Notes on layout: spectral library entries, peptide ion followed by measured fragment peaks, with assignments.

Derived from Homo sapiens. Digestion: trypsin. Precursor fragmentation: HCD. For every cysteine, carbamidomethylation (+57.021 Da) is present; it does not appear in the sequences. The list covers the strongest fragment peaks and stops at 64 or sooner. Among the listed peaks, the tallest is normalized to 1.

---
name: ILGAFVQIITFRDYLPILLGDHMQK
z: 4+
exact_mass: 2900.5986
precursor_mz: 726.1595
moz: [101.072, 120.081, 136.076, 147.113, 171.113, 183.150, 199.181, 211.144, 219.149, 227.176, 228.135, 231.113, 233.165, 242.150, 258.108, 263.139, 276.135, 284.197, 324.229, 347.207, 375.203, 389.218, 406.212, 488.289, 503.261, 543.272, 576.317, 616.344, 658.300, 715.320, 729.430, 796.399, 828.405, 832.515, 833.515, 834.516, 839.467, 909.483, 923.485, 941.490, 952.549, 974.010, 974.519, 1000.604, 1022.567, 1030.553, 1037.544, 1054.567, 1078.580, 1087.098, 1093.671, 1133.610, 1134.612, 1142.620, 1150.623, 1151.126, 1151.484, 1151.627, 1200.661, 1249.687, 1396.766, 1397.779, 1524.818, 2335.228]
rel_int: [0.053, 0.415, 0.107, 0.083, 0.043, 0.201, 0.851, 0.197, 0.120, 0.308, 0.100, 0.045, 0.040, 0.107, 0.037, 0.054, 0.308, 0.185, 0.114, 0.048, 0.228, 0.057, 0.050, 0.046, 0.037, 0.287, 0.186, 0.099, 0.040, 0.477, 0.092, 0.057, 0.381, 0.100, 0.146, 0.150, 0.045, 0.044, 0.102, 0.359, 0.159, 0.121, 0.229, 0.041, 0.051, 0.331, 0.037, 0.055, 0.097, 0.261, 0.050, 0.039, 0.051, 0.135, 0.098, 0.256, 0.046, 1.000, 0.131, 0.121, 0.043, 0.043, 0.227, 0.035]
ion: ["immonium Q", "immonium F", "immonium Y", "y1", "int LG", "int LP-CO", "a2", "int LP", null, "b2", "int VQ", null, null, "int QI", null, null, "int GAF", "b3", "int LPI", null, "int FVQ", "int LGAF", "y3", "int FVQI", null, "y4", "y10^2", null, "y5", "y6", "b7", null, "y7", null, null, null, null, null, "y15^2", "y8", null, "y16^2", "y16^2 iso1", null, null, "y17^2", "y9-NH3", "y9", "y18-NH3^2", "y18^2", null, "y10-H2O", "y10-H2O iso1", "y19-NH3^2", null, "y19^2", null, "y10", "y20^2", null, null, null, null, null]
Confidence: firm, 99%

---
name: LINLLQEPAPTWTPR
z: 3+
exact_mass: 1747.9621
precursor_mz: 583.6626
moz: [101.071, 102.055, 110.071, 116.070, 120.080, 128.070, 129.102, 130.065, 136.075, 141.102, 159.091, 169.097, 171.112, 175.118, 178.053, 180.047, 181.096, 183.149, 199.107, 199.180, 200.139, 210.024, 227.175, 228.133, 240.095, 241.080, 242.149, 255.145, 258.108, 272.171, 322.186, 341.217, 370.197, 371.192, 373.219, 379.202, 399.189, 426.306, 454.244, 454.300, 484.280, 515.264, 545.318, 559.296, 567.384, 597.367, 637.304, 660.346, 670.332, 694.366, 710.458, 713.365, 739.387, 740.376, 757.266, 757.398, 824.481, 828.429, 902.515, 907.467, 925.489, 980.345, 1559.261, 1747.386]
rel_int: [0.133, 0.226, 0.043, 0.046, 0.141, 0.038, 0.194, 0.187, 0.118, 0.147, 0.067, 0.154, 0.130, 0.125, 0.549, 0.049, 0.047, 0.039, 0.125, 0.360, 0.074, 0.053, 0.248, 0.164, 0.040, 0.039, 0.052, 0.072, 0.061, 0.124, 0.183, 0.581, 0.048, 0.053, 0.067, 0.539, 0.036, 0.126, 0.048, 0.334, 0.045, 0.040, 0.042, 0.296, 0.121, 0.120, 0.052, 0.238, 0.042, 0.040, 0.050, 0.051, 0.074, 0.045, 0.042, 1.000, 0.132, 0.061, 0.042, 0.131, 0.433, 0.045, 0.036, 0.048]
ion: ["immonium Q", "immonium E", null, null, null, null, null, null, null, "int PA-CO", "immonium W", "int PA", "int PT-CO", "y1", null, null, "int PT-H2O", null, "int PT", "a2", "int IN-CO", null, "b2", "int IN", "int QE-H2O", null, "int LQ", "y2-NH3", "int QE", "y2", null, "b3", "y6-H2O^2", "int LQE", "y3", "y6^2", null, "a4", "y8-H2O^2", "b4", null, null, null, "y4", "b5", null, null, "y5", null, null, null, null, "y6-H2O", "y6-NH3", null, "y6", "b7", "y7", null, null, "y8", null, null, null]
Confidence: firm, 99%

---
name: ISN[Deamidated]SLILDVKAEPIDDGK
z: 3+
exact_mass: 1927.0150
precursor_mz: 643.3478
moz: [120.081, 129.102, 130.087, 147.113, 173.129, 175.072, 175.119, 185.129, 199.181, 201.124, 203.066, 203.618, 203.630, 204.135, 217.137, 227.176, 242.150, 258.161, 290.098, 298.141, 302.995, 316.151, 319.161, 342.201, 375.187, 385.172, 403.182, 429.235, 434.190, 441.198, 488.272, 498.256, 516.267, 536.289, 560.314, 586.331, 636.333, 650.343, 666.431, 706.887, 744.378, 748.385, 763.425, 773.369, 806.943, 840.455, 844.405, 861.468, 864.459, 898.968, 907.975, 972.503, 989.526, 1009.516, 1071.572, 1084.593, 1102.612, 1168.584, 1171.621, 1186.595, 1271.660, 1281.665, 1299.682, 1412.767]
rel_int: [0.072, 0.391, 0.076, 0.168, 0.678, 0.074, 0.115, 0.127, 0.171, 0.557, 0.070, 0.331, 0.176, 0.361, 0.168, 0.136, 0.148, 0.071, 0.076, 0.322, 0.147, 0.333, 0.250, 0.109, 0.124, 0.214, 0.219, 0.177, 0.240, 0.076, 0.288, 0.191, 0.167, 0.190, 0.129, 0.146, 0.190, 0.302, 0.147, 0.297, 0.124, 0.366, 0.203, 0.241, 0.328, 0.235, 0.661, 0.426, 0.579, 0.166, 1.000, 0.549, 0.365, 0.072, 0.476, 0.154, 0.136, 0.073, 0.200, 0.658, 0.163, 0.075, 0.752, 0.148]
ion: [null, "y1-H2O", "y1-NH3", "y1", "a2", "int SN[Deamidated]-CO", null, null, "int LI-CO", "b2", "int SN[Deamidated]", null, null, "y2", null, "int LI", null, null, "int SN[Deamidated]S", "b3-H2O", null, "b3", "y3", "int ILD", "a4", "b4-H2O", "b4", "int N[Deamidated]SLI", "y4", "int PIDD", "a5", "b5-H2O", "b5", "y10^2", null, null, null, "y12^2", null, "y13^2", null, null, "y14^2", "y7", "y15^2", null, "y8", null, "y16^2", "y17-H2O^2", "y17^2", "y9", null, null, "y10", null, null, "y11-H2O", null, "y11", null, "y12-H2O", "y12", "y13"]
Confidence: firm, 99%